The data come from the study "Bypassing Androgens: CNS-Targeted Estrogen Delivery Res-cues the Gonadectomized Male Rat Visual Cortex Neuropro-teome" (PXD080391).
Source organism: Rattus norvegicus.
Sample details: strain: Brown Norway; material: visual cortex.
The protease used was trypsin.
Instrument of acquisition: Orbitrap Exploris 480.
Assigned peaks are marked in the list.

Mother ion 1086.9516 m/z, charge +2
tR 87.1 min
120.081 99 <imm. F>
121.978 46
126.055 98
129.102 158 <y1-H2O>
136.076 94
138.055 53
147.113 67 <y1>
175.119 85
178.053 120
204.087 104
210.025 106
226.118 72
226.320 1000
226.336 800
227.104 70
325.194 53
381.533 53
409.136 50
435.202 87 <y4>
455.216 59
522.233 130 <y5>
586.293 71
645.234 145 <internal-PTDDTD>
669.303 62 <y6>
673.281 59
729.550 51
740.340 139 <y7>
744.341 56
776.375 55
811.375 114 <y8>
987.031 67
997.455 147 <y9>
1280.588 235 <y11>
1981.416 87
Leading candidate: M(ox)TPTDDTDPWWAAFSGAC(cam)K - 0.90
Modifications: oxidation on M1 and carbamidomethylation on C18
Molecular formula: C95H133N23O32S2
Explained intensity: 29%
Backbone bonds with an ion: 8 of 18
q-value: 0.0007
Measured neutral mass: 2171.889 Da